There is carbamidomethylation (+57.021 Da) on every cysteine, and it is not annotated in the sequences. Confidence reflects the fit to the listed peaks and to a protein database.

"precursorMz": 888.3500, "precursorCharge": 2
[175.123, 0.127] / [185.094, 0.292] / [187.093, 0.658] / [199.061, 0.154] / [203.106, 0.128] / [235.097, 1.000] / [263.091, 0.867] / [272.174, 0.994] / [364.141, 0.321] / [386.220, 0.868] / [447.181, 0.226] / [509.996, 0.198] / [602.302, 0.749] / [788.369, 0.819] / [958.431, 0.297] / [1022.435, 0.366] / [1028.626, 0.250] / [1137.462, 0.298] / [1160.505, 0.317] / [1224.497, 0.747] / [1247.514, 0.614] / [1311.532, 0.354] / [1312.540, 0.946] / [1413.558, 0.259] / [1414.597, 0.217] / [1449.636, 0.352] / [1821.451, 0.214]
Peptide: MMTTSSDSM(ox)GETDNPR, 0.90
Calculated monoisotopic mass: 1774.6808 Da
From protein: Proto-oncogene c-Rel (REL, Q04864)
Organism: Homo sapiens
Precursor neutral mass: 1774.685 Da
Order not shown by the fragments: S8-M9, G10-E11, T12-D13
Explained peaks: [(175.123, "y1"), (185.094, "int(TT-18)"), (203.106, "int(TT)"), (235.097, "a2"), (263.091, "b2"), (272.174, "y2"), (364.141, "b3"), (386.220, "y3"), (447.181, "b4-18"), (602.302, "y5"), (788.369, "y7"), (958.431, "y9-64"), (1022.435, "y9"), (1137.462, "y10"), (1224.497, "y11"), (1311.532, "y12"), (1449.636, "y14-64")]

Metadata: Taxon: Homo sapiens. Precursor fragmentation: HCD.